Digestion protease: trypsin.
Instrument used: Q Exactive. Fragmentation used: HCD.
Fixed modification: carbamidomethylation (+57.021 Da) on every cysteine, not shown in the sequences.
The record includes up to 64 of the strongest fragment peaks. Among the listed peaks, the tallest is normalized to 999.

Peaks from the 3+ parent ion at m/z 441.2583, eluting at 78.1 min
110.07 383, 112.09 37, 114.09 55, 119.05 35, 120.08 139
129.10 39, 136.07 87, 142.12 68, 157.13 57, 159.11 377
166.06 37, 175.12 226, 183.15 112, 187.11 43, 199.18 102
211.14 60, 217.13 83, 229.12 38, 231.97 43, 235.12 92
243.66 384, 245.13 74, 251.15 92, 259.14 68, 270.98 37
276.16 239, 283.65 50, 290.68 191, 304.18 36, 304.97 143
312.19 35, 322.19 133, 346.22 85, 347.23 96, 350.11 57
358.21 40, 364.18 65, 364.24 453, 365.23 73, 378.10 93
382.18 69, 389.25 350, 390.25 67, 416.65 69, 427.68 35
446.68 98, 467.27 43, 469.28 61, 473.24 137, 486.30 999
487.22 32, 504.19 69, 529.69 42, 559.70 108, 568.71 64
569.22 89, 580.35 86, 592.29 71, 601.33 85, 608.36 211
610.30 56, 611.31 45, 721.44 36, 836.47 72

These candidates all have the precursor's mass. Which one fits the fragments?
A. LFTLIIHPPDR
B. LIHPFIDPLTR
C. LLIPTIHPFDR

Choice B, LIHPFIDPLTR. Per candidate, the matched b and y ions number 1 for A, 11 for B and 1 for C.

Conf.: 0.99
Fragment assignments: 110.07 (immonium H); 112.09 (immonium R-NH3); 120.08 (immonium F); 175.12 (y1); 183.15 (int(PL-CO)); 199.18 (a2); 211.14 (int(PL)); 217.13 (int(PF-CO)); 229.12 (int(ID)); 235.12 (int(HP)); 243.66 (y4++); 245.13 (int(PF)); 251.15 (int(IH)); 259.14 (y2-NH3); 276.16 (y2); 312.19 (int(PLT)); 346.22 (b3-H2O); 358.21 (int(PFI)); 364.24 (b3); 389.25 (y3); 467.27 (b8++); 469.28 (y4-NH3); 473.24 (int(PFID)); 486.30 (y4); 601.33 (y5); 608.36 (b5); 721.44 (b6); 836.47 (b7)